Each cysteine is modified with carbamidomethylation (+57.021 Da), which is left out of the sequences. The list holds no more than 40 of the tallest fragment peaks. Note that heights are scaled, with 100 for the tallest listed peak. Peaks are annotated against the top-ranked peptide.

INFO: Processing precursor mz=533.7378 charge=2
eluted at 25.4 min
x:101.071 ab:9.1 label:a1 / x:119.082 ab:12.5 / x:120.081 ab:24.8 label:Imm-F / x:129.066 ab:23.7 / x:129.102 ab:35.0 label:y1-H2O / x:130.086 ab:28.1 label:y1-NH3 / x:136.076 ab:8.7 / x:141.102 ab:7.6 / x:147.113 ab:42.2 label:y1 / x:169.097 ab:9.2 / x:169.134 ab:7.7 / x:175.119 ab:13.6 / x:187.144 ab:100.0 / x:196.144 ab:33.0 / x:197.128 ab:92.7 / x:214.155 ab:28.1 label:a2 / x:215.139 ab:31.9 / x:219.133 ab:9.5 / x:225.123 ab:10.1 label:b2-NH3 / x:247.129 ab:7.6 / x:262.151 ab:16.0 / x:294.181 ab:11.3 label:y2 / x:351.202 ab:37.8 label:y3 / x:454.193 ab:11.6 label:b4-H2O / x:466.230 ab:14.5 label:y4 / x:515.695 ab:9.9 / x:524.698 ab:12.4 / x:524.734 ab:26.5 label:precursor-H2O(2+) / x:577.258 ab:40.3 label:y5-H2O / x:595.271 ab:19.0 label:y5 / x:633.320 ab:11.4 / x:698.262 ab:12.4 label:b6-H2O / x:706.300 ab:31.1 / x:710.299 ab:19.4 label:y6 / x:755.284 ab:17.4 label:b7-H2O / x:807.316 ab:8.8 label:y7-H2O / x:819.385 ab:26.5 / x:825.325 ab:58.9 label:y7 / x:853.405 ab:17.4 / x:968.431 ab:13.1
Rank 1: QIDDEDGFK
Reliability: very strong
Modifications: none | Formula: C45H67N11O19 | Theoretical neutral mass: 1065.4615 Da | Mass error: -0.4 ppm | Backbone bonds with an ion: 7 of 8 | Stretches of unproven order: Q1-I2

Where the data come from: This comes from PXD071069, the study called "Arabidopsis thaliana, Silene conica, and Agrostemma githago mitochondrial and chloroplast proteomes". The study asks how loss of mitochondrial tRNA and ribosomal protein genes has reshaped the mitochondrial translation machinery, by comparing proteomes of purified mitochondria, purified chloroplasts and total leaf tissue across flowering plants with different mitochondrial gene content. Two biological replicates were taken per species and sample type. This subset holds the Arabidopsis thaliana purified chloroplast replicates. Proteolytic enzyme: trypsin. Spectra were recorded on Q Exactive HF using HCD fragmentation.